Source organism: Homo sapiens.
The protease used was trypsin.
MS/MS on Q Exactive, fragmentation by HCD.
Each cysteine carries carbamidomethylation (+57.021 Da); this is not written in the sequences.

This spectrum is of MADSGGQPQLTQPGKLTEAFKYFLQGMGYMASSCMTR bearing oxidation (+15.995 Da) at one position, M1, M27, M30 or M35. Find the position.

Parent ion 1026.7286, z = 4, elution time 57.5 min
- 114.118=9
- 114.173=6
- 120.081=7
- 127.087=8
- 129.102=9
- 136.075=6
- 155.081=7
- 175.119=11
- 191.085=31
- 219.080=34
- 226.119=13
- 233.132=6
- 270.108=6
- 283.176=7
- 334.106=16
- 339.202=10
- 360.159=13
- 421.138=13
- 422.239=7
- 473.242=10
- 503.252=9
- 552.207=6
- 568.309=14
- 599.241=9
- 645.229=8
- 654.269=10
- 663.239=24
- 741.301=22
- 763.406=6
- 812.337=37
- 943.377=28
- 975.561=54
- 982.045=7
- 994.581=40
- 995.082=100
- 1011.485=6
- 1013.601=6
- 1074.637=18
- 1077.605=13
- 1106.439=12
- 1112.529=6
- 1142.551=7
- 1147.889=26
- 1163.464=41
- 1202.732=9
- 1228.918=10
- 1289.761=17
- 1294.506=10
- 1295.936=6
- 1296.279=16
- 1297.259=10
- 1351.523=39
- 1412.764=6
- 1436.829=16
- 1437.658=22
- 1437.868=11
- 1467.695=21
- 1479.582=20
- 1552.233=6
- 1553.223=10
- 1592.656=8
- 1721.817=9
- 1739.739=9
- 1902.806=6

The site is M1, that is, M(ox)ADSGGQPQLTQPGKLTEAFKYFLQGMGYMASSCMTR. Supporting ion data: b2+ at 219.080, y30+++ at 1147.889 and y12+ at 1351.523. Fit: M1, not M27. The site that agrees with b2+ at 219.080, y10+ at 1163.464 and y12+ at 1351.523 is M1 and not M30. The assignment to M1 agrees with y7+ at 812.337, y10+ at 1163.464 and y12+ at 1351.523, while the assignment to M35 does not.

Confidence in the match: confident, 99%
Fragment assignments:
| m/z | ion |
|---|---|
| 175.12 | y1+ |
| 654.27 | y5+ |
| 741.30 | y6+ |
| 812.34 | y7+ |
| 943.38 | y8+ |
| 1106.44 | y9+ |
| 1163.46 | y10+ |
| 1294.51 | y11+ |
| 1351.52 | y12+ |
| 1479.58 | y13+ |
| 1592.66 | y14+ |
| 1739.74 | y15+ |
| 1902.81 | y16+ |
| 1552.23 | y27++ |
| 1147.89 | y30+++ |
| 1295.94 | y35+++ |
| 219.08 | b2+ |
| 334.11 | b3+ |
| 421.14 | b4+ |
| 663.24 | b7+ |
| 155.08 | b2-CH4SO+ |
| 270.11 | b3-CH4SO+ |
| 599.24 | b7-CH4SO+ |
| 645.23 | b7-H2O+ |
| 191.09 | a2+ |
| 226.12 | QP internal |
| 283.18 | PGK internal |
| 339.20 | PQL internal |
| 568.31 | PQLTQ internal |
| 120.08 | Imm-F |
| 136.08 | Imm-Y |
| 1296.28 | y35+++ M+1 |
Probably co-isolated: M(ox)ILELFSKVPSLVGSFIR (2+), giving b4+ 503.25, b6+ 763.41, y9+ 975.56, b9+ 1077.61, y12+ 1289.76, y13+ 1436.83